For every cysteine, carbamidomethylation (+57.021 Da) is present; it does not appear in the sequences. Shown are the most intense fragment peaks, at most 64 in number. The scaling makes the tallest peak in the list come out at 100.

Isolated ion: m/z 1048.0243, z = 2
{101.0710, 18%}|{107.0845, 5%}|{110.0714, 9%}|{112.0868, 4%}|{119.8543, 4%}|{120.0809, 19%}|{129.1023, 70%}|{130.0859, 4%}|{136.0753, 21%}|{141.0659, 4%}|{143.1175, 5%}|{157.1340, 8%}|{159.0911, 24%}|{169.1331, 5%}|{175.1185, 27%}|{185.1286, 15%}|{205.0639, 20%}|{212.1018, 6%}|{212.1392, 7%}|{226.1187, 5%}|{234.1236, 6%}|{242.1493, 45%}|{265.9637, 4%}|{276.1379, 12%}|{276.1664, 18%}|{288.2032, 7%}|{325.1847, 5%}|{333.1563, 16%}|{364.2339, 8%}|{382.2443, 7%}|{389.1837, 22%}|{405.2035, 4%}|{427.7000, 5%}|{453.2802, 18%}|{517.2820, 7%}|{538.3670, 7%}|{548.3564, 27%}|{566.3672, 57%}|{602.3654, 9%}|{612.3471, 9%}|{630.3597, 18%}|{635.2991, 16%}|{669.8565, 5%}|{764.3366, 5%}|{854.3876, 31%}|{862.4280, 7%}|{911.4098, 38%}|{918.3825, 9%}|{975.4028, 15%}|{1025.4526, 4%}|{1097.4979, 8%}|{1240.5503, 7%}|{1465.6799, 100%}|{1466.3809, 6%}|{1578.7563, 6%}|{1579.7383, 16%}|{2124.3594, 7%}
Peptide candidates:
- ALGM(ox)KLPETNLFETEETR [0.99]
Formula: C90H147N23O32S | Calculated mass: 2094.0303 Da | Mass error: +1.8 ppm | Protein: Lysine--tRNA ligase (KARS1, Q15046) | Observed mass: 2094.034 Da | Stretches of unproven order: A1-L2, P7-L11, T14-E15
Assigned peaks:
175.1185  y1
276.1664  y2
405.2035  y3
635.2991  y5
764.3366  y6
911.4098  y7
1465.6799  y12
1578.7563  y13
185.1286  b2
242.1493  b3
389.1837  b4
517.2820  b5
630.3597  b6
325.1847  b4-CH4SO
453.2802  b5-CH4SO
566.3672  b6-CH4SO
612.3471  b6-H2O
157.1340  a2
602.3654  a6
205.0639  internal-GM(ox)
276.1379  internal-M(ox)K
333.1563  internal-GM(ox)K
112.0868  immonium R-NH3
120.0809  immonium F

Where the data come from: Species: Homo sapiens. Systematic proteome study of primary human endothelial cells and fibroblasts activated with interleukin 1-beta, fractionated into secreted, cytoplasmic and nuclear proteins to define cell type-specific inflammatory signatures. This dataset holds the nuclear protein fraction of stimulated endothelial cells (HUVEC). Experimental condition: strain: HUVEC (primary human umbilical vein endothelial cells); material: endothelial cells; treatment: interleukin 1-beta; extract: nuclear protein fraction; method: label-free DDA, Q Exactive. enzyme=trypsin. MS2 fragmentation method: HCD.